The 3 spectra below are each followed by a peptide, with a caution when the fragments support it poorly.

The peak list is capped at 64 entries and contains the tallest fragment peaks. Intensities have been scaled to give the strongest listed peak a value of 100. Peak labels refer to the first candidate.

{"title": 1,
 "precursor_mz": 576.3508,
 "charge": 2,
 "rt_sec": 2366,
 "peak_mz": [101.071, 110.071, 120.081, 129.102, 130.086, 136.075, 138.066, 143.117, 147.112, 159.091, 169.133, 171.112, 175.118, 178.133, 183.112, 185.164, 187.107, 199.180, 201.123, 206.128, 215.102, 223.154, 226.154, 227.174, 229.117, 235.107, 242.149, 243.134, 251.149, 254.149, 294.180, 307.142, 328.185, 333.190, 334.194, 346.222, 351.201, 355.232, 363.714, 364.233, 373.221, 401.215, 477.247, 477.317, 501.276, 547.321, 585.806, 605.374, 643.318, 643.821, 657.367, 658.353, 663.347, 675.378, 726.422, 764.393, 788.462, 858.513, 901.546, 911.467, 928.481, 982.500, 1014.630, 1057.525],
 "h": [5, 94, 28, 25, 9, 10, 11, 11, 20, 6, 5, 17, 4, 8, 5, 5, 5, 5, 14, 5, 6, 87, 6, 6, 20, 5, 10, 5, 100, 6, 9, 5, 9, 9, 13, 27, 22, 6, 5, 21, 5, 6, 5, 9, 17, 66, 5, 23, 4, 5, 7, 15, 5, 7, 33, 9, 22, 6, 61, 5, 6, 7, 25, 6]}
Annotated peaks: 147.112 y1+ +K | 294.180 y2+ +F | 351.201 y3+ +G | 547.321 y5+ +PV | 675.378 y6+ +Q | 788.462 y7+ +I | 901.546 y8+ +I | 1014.630 y9+ +L | 251.149 b2+ +HL | 364.233 b3+ +I | 477.317 b4+ +I | 605.374 b5+ +Q | 858.513 b8+ +PVG | 129.102 y1-H2O+ | 130.086 y1-NH3+ | 333.190 y3-H2O+ | 658.353 y6-NH3+ | 346.222 b3-H2O+ | 223.154 a2+ | 199.180 LI-CO internal | 227.174 LI internal | 242.149 IQ internal | 254.149 PVG internal | 355.232 IIQ internal | 401.215 PVGF internal | 101.071 immonium Q | 110.071 immonium H | 120.081 immonium F
Potential peptides:
#1 HLIIQPVGFK	more likely than not

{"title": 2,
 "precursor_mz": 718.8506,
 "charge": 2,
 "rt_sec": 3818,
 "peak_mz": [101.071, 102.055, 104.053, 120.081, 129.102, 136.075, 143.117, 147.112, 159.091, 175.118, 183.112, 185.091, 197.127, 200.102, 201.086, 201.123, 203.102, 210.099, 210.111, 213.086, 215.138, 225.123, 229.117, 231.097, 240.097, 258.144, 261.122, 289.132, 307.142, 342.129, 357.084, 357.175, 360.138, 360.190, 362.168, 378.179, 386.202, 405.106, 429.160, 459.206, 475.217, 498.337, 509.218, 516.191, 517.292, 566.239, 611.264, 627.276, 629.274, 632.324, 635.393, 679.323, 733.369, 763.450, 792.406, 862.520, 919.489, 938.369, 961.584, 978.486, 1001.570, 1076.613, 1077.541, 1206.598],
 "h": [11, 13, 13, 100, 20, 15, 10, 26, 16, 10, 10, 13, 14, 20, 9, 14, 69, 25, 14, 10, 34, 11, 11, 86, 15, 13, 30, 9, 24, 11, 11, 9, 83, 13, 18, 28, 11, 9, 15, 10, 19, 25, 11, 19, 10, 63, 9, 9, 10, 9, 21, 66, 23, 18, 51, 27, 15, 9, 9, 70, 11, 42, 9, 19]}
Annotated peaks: 147.112 y1+ +K | 307.142 y2+ +C[+57.0215] | 378.179 y3+ +A | 509.218 y4+ +M | 566.239 y5+ +G | 679.323 y6+ +L | 792.406 y7+ +L | 978.486 y8+ +W | 1206.598 y10+ +EV | 231.097 b2+ +TE | 360.138 b3+ +E | 459.206 b4+ +V | 129.102 y1-H2O+ | 289.132 y2-H2O+ | 213.086 b2-H2O+ | 342.129 b3-H2O+ | 627.276 b5-H2O+ | 203.102 a2+ | 201.123 EV-CO internal | 229.117 EV internal | 102.055 immonium E | 104.053 immonium M | 159.091 immonium W
Potential peptides:
#1 TEEVWLLGMAC[+57.0215]K	more likely than not

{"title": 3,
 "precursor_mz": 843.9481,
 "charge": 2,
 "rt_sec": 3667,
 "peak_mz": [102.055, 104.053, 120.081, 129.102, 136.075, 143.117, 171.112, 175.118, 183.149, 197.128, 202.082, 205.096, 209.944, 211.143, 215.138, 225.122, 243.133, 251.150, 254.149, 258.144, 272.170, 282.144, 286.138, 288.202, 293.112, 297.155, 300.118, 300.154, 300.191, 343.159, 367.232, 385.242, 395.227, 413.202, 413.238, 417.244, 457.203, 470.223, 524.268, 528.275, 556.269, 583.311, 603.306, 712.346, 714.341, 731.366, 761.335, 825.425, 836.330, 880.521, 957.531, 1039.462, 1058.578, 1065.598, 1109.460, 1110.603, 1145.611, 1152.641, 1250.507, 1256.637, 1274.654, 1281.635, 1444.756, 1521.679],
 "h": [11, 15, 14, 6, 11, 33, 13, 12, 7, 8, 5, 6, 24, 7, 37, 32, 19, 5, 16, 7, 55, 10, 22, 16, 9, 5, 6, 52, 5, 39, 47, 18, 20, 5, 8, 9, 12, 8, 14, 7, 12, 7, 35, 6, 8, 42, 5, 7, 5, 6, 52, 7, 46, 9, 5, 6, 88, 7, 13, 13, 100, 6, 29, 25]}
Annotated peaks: 175.118 y1+ +R | 288.202 y2+ +L | 417.244 y3+ +E | 603.306 y5+ +GE | 731.366 y6+ +Q | 957.531 y8+ +II | 1058.578 y9+ +T | 1145.611 y10+ +S | 1274.654 y11+ +E | 1444.756 y13+ +GI | 243.133 b2+ +EL | 300.154 b3+ +G | 413.238 b4+ +I | 528.275 y4-H2O+ | 714.341 y6-NH3+ | 1256.637 y11-H2O+ | 225.122 b2-H2O+ | 282.144 b3-H2O+ | 395.227 b4-H2O+ | 524.268 b5-H2O+ | 712.346 b7-H2O+ | 825.425 b8-H2O+ | 102.055 a1+ | 215.138 a2+ | 385.242 a4+ | 143.117 LG-CO internal | 171.112 LG internal
Potential peptides:
#1 ELGIESTIIQGEELR	more likely than not

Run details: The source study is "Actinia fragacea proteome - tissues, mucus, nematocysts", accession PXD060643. The sample comes from Actinia fragacea. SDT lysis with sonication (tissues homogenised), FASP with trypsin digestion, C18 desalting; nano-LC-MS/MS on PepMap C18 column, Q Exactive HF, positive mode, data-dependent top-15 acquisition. Experimental condition: extract: SDT buffer protein extract, trypsin digest. The peptides result from digestion with trypsin. Instrument: Q Exactive HF.